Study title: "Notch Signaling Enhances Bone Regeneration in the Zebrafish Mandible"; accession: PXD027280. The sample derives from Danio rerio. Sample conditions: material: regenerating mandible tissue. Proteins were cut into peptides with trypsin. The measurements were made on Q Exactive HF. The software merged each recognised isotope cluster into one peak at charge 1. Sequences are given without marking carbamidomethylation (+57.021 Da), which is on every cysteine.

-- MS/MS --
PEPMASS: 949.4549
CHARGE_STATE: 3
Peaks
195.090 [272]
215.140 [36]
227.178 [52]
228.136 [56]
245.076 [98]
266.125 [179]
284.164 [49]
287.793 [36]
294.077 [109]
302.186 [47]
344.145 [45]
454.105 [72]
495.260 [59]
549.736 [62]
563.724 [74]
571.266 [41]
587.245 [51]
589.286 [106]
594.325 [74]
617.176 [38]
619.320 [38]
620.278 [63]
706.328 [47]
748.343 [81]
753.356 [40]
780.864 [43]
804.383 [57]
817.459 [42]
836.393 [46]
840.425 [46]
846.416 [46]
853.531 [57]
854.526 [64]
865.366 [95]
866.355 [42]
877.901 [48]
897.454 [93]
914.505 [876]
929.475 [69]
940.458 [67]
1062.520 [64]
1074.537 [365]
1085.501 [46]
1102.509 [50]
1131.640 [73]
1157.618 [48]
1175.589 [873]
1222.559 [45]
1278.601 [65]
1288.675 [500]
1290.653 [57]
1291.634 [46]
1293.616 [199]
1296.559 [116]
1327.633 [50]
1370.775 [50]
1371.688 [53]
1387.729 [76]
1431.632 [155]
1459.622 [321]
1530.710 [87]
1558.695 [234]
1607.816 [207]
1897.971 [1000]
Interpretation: GHAFM(ox)WNEHLGYVLTCPSNLGTGLR, 98%
Modifications: oxidation on M5
Elemental formula: C126H188N36O36S2
Calculated mass: 2845.3428 Da
Mass error: +0.0 ppm
Explained intensity: 56%
Protein's organism: Danio rerio
Measured neutral mass: 2845.343 Da
Peak annotations: [(195.090, "b(2)"), (215.140, "internal-LT"), (228.136, "internal-NL"), (266.125, "b(3)"), (563.724, "b(9)^2+"), (620.278, "b(10)^2+"), (817.459, "y(8)"), (836.393, "b(14)^2+"), (877.901, "b(15)-18^2+"), (914.505, "y(9)"), (929.475, "y(17)^2+"), (1074.537, "y(10)"), (1175.589, "y(11)"), (1288.675, "y(12)"), (1296.559, "b(11)"), (1327.633, "b(24)-18^2+"), (1387.729, "y(13)"), (1431.632, "a(12)"), (1459.622, "b(12)"), (1558.695, "b(13)"), (1607.816, "y(15)")]